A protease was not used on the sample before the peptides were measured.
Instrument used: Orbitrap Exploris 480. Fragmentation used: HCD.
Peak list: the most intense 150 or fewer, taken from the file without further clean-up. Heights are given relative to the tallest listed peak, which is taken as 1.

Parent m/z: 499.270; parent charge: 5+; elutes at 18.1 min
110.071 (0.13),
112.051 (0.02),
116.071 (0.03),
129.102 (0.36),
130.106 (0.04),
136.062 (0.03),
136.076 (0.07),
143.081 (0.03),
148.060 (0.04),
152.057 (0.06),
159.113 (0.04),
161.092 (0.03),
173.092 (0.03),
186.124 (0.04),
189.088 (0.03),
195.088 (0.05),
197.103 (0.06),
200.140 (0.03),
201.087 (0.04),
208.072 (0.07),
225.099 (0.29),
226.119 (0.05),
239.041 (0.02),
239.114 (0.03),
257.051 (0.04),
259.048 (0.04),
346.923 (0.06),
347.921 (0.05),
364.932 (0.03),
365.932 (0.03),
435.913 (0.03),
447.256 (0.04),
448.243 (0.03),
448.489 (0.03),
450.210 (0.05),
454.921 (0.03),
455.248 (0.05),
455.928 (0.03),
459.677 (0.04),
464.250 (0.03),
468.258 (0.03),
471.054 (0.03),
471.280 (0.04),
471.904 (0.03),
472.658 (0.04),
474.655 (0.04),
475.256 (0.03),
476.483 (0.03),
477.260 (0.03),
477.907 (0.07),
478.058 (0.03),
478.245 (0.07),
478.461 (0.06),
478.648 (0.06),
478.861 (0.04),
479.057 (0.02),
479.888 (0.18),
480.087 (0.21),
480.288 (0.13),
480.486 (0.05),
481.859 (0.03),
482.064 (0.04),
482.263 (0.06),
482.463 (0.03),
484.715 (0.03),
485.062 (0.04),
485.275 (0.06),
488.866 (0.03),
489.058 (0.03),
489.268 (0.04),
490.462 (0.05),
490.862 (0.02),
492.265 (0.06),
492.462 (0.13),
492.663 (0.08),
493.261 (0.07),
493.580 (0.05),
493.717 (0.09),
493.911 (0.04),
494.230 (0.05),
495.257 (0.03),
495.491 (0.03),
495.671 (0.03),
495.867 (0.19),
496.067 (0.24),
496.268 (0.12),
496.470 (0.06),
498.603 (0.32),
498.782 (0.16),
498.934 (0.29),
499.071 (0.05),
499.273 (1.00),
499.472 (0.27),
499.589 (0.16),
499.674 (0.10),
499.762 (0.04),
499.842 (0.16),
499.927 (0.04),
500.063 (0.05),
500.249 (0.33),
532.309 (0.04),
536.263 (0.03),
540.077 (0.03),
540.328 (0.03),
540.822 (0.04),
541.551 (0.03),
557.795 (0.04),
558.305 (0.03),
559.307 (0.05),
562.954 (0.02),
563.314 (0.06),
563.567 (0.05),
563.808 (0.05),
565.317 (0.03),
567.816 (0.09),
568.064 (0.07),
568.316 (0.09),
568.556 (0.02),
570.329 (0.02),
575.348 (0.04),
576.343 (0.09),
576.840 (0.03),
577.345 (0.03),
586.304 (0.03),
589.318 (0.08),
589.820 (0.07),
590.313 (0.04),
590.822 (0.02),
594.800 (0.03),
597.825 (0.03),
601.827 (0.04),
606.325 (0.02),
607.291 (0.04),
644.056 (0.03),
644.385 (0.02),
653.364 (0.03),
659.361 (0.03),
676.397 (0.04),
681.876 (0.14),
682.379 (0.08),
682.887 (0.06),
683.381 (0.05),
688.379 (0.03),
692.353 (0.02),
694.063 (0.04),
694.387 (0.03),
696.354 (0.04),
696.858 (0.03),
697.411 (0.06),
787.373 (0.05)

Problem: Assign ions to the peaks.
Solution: 110.071 imm. H, 136.076 imm. Y, 197.103 a2, 201.087 y2-NH3, 225.099 b2, 447.256 y4, 468.258 y8-NH3++, 484.715 b9-H2O++, 493.717 b9++, 495.671 p-H2O^5, 495.867 p-NH3^5, 496.067 p-NH3^5 isotope, 496.268 p-NH3^5 2nd isotope, 496.470 p-NH3^5 3rd isotope, 499.273 p^5, 499.472 p^5 isotope, 499.674 p^5 2nd isotope, 532.309 y9-NH3++, 540.822 y9++, 570.329 y15+++, 575.348 y5, 576.343 y10++, 576.840 y10++ isotope, 577.345 y10++ 2nd isotope, 607.291 b11++, 676.397 y6, 694.063 y18+++, 697.411 y12++

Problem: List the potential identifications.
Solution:
1) SHSTQSRDSINKAKYLTKKTQA - firm, 99%

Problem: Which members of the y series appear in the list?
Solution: y4, y5, y6, y9, y10, y12, y15 and y18.

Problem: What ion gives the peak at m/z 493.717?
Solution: m/z 493.717 is labelled b9++, which refers to the first 9 residues (SHSTQSRDS), charge 2+.

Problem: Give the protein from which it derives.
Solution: DNA polymerase delta subunit 2 (POLD2, P49005, Homo sapiens), residues 249 to 270.